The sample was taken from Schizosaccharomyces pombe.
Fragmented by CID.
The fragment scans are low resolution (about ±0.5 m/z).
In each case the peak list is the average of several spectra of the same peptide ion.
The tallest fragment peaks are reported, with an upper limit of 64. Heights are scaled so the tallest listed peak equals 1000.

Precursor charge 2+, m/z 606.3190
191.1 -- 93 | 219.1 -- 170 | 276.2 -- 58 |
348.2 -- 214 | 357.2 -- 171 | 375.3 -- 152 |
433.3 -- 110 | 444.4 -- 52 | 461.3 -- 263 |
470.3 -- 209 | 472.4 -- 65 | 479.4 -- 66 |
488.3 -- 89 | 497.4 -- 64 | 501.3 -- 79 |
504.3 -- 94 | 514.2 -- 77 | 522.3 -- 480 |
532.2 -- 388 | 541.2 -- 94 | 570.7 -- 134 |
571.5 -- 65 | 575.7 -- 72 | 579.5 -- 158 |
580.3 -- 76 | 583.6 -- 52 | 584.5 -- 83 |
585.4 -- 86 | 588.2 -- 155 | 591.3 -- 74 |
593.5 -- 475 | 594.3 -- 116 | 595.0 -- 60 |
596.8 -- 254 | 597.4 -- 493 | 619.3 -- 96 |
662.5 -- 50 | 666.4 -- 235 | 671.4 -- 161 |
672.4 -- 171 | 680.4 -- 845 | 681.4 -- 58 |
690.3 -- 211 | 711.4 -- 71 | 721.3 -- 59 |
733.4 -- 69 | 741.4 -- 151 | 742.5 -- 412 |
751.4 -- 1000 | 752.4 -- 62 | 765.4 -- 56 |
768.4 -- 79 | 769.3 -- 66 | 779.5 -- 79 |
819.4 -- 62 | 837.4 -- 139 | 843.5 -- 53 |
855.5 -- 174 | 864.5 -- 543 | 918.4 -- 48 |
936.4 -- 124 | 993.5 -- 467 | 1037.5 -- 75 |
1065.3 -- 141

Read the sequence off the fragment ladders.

Converting the precursor at m/z 606.3190 (2+) to neutral mass gives 1210.623 Da.

From a start of water plus a proton (19.018), the y ions read from the C-terminal end:
y2 276.2: +257.2 = a gap that may be A + W, or E + K/Q, or R + T (this step gives no order)
y3 375.3: +99.1 = V
y4 522.3: +147.0 = F
y5 593.5: +71.2 = A
y6 680.4: +86.9 = S
y7 751.4: +71.0 = A
y8 864.5: +113.1 = L/I
y9 993.5: +129.0 = E
From the final y ion to the whole peptide (MH+): 218.1 = a gap that may be A + F, or A + M(+15.99), or C + D, or M + S (this step gives no order)

b series | from N-terminus | start H+ (1.007):
b2 219.1: +218.1 = a gap that may be A + F, or A + M(+15.99), or C + D, or M + S (this step gives no order)
b3 348.2: +129.1 = E
b4 461.3: +113.1 = L/I
b5 532.2: +70.9 = A
b6 619.3: +87.1 = S
b7 690.3: +71.0 = A
b8 837.4: +147.1 = F
b9 936.4: +99.0 = V
Delta (MH+ - H2O - last b): 257.2 = a gap that may be A + W, or E + K/Q, or R + T (this step gives no order)

That gives <gap 218.1>ELASAFV<gap 257.2>; these steps do not settle the rest. Read L as L or I.

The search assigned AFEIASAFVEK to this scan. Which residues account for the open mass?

The gap of 218.1 is AF, calculated 218.106.
The gap of 257.2 is EK, calculated 257.138.
The whole peptide comes to 1210.623 Da, against 1210.623 measured.

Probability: 99%
Labelled peaks:
- a2, 191.1
- b2, 219.1
- y2, 276.2
- b3, 348.2
- y3-H2O, 357.2
- y3, 375.3
- a4, 433.3
- b4, 461.3
- y9-H2O^2, 488.3
- y9^2, 497.4
- y4-H2O or a5, 504.3
- b5-H2O, 514.2
- y4, 522.3
- b5, 532.2
- a6, 591.3
- y5, 593.5
- p-H2O^2, 597.4
- b6, 619.3
- b7-H2O, 672.4
- y6, 680.4
- y6 iso1, 681.4
- b7, 690.3
- y7-H2O, 733.4
- y7, 751.4
- y7 iso1, 752.4
- b8-H2O, 819.4
- b8, 837.4
- y8, 864.5
- b9-H2O, 918.4
- b9, 936.4
- y9, 993.5
- a10, 1037.5